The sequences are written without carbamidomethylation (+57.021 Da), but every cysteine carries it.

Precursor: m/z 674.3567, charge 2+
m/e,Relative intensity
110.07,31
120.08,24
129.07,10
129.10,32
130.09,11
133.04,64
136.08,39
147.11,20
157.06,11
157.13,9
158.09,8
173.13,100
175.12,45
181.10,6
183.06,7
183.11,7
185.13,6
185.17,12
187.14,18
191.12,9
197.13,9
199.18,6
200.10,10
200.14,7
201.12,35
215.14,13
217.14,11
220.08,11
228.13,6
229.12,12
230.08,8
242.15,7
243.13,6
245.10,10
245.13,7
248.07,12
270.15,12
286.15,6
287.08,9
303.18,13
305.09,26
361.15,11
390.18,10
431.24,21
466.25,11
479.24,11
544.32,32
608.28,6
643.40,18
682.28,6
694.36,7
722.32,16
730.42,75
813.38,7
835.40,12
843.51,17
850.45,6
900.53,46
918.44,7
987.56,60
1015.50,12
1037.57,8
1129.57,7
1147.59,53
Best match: SICSGLSVLQQR (99%)
Modified residues: only the fixed ones | Monoisotopic mass: 1346.6976 Da | Explained intensity: 58% | Observed mass: 1346.699 Da | Order taken from the database: S1-I2
Interpreted peaks:
- y1, 175.12
- y2, 303.18
- y3, 431.24
- y4, 544.32
- y5, 643.40
- y6, 730.42
- y7, 843.51
- y8, 900.53
- y9, 987.56
- y10, 1147.59
- b2, 201.12
- b3, 361.15
- y1-NH3, 158.09
- y2-NH3, 286.15
- b2-H2O, 183.11
- a2, 173.13
- int. CS-CO, 220.08
- int. LQ, 242.15
- int. CS, 248.07
- int. CSG-H2O, 287.08
- int. CSG, 305.09
- Imm-C(cam), 133.04

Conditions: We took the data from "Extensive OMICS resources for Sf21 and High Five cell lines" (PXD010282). The study covers Spodoptera frugiperda and Trichoplusia ni. Experimental condition: strain: Sf21; material: cells; extract: tryptic peptides, high pH reversed-phase prefractionated; method: MaxQuant Andromeda peak list, HCD FTMS. For digestion, trypsin was used. Charge deconvolution was applied to those fragments whose charge was readable.